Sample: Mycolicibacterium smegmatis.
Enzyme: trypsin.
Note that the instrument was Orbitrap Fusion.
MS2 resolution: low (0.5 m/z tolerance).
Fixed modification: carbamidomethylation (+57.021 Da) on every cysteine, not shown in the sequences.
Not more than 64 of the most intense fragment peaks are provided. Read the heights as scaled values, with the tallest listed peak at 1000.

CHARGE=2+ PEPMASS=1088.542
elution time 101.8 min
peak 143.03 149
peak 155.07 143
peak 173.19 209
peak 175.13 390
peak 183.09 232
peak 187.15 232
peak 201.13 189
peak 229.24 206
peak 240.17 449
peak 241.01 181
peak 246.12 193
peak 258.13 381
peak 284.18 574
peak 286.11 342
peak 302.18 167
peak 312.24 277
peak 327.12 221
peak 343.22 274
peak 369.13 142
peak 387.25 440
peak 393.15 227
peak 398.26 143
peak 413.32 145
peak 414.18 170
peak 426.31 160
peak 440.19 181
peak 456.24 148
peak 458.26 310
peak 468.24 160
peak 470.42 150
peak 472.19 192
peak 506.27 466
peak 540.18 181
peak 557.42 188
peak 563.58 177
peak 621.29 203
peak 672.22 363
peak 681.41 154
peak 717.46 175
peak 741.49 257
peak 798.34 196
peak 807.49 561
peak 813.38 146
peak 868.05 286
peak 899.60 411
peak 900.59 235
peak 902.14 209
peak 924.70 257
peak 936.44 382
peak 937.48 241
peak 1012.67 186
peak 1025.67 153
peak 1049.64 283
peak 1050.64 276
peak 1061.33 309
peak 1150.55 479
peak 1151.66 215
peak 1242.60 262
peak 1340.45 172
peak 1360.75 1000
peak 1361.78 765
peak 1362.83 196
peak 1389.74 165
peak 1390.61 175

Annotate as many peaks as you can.
mz,ion
175.13,y1
246.12,y2
393.15,y3
506.27,y4
621.29,y5
807.49,y7
936.44,y8
1049.64,y9
1150.55,y10
1360.75,y12
201.13,b2
258.13,b3
557.42,b6
672.22,b7
183.09,b2-H2O
240.17,b3-H2O
468.24,b5-H2O
798.34,b9-H2O
173.19,a2
343.22,a4
458.26,a5
937.48,y8 isotope
1151.66,y10 isotope
1361.78,y12 isotope

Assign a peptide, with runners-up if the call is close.
VTGLDADGSPITLEGEDLFAR (0.99)

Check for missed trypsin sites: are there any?
Zero.

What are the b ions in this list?
b2, b3, b6 and b7.

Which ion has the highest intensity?
Identity of m/z 1360.75: y12 - the last 12 residues (PITLEGEDLFAR), charge 1+.